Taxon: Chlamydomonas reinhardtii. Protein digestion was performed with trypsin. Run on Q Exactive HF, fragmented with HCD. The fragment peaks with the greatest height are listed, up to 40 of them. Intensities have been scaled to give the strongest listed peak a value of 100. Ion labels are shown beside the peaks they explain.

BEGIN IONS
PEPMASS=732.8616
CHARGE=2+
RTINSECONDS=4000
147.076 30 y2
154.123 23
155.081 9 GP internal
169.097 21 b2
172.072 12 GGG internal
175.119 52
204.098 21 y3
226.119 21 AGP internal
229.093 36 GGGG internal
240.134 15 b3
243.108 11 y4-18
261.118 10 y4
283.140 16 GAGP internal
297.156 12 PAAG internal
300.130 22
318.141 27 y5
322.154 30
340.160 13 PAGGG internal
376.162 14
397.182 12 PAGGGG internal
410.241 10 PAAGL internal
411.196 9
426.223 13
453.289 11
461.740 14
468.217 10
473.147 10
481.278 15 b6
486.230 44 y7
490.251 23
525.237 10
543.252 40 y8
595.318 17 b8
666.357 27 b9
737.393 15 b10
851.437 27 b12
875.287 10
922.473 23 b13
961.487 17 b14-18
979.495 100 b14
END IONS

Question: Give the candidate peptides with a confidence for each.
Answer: APAAGLGGAAGGAGPAGGGGA, 0.99

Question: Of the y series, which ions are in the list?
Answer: y2, y3, y4, y5, y7 and y8.

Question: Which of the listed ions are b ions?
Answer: b2, b3, b6, b8, b9, b10, b12, b13 and b14.

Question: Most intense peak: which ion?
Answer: The ion b14 accounts for m/z 979.495: the first 14 residues (APAAGLGGAAGGAG), charge 1+.